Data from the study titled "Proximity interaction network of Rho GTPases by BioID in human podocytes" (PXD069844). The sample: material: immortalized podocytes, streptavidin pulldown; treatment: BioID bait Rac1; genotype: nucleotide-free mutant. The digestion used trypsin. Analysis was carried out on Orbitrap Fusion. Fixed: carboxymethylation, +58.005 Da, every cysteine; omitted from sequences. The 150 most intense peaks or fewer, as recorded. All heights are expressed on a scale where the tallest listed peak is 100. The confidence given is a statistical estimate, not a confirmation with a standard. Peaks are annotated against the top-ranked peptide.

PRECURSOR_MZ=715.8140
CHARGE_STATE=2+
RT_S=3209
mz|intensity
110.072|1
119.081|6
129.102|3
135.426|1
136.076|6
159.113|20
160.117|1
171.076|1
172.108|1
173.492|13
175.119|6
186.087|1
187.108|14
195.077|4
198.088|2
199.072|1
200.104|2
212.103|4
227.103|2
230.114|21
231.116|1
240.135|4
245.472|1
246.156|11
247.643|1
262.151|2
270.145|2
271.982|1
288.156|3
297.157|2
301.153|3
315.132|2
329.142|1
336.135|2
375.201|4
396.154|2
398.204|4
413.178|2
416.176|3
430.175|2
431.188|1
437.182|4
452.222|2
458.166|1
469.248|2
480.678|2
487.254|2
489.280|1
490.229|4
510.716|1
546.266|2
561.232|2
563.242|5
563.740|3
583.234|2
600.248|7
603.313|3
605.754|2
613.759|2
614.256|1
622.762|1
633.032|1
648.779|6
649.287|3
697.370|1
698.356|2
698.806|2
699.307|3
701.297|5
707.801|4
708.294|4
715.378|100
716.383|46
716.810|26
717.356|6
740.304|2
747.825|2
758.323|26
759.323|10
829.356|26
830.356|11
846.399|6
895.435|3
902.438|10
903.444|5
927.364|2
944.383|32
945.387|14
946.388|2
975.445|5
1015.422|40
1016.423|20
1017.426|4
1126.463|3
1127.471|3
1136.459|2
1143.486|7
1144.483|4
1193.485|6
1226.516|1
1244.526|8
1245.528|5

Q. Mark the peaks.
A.
- imm(Y), 136.076
- a2, 159.113
- a2 M+1, 160.117
- QA-CO internal, 172.108
- y1, 175.119
- b2, 187.108
- QA internal, 200.104
- TQ-H2O internal, 212.103
- TQ internal, 230.114
- TQ internal M+1, 231.116
- b3-H2O, 270.145
- b3, 288.156
- TQA internal, 301.153
- QAD internal, 315.132
- y2, 336.135
- b4-H2O, 398.204
- y3, 437.182
- b5-H2O, 469.248
- b5, 487.254
- y10-H2O²⁺, 563.242
- y10-H2O²⁺ M+1, 563.740
- y4, 600.248
- y11-H2O²⁺, 613.759
- y11-H2O²⁺ M+1, 614.256
- y11²⁺, 622.762
- y5, 701.297
- y6-H2O, 740.304
- y6, 758.323
- y6 M+1, 759.323
- y7, 829.356
- y7 M+1, 830.356
- y8-NH3, 927.364
- y8, 944.383
- y8 M+1, 945.387
- y8 M+2, 946.388
- y9, 1015.422
- y9 M+1, 1016.423
- y9 M+2, 1017.426
- y10-NH3, 1126.463
- y10-NH3 M+1, 1127.471
- y10, 1143.486
- y10 M+1, 1144.483
- y11-H2O, 1226.516
- y11, 1244.526
- y11 M+1, 1245.528

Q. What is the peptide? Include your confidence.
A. SVTQADAGTYTCR (confidence 99%)

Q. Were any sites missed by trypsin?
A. Zero missed sites.

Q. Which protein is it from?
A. Kin of IRRE-like protein 1 (KIRREL1, Q96J84), residues 360 to 372.

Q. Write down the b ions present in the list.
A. b2, b3 and b5.

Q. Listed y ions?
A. y1, y2, y3, y4, y5, y6, y7, y8, y9, y10 and y11.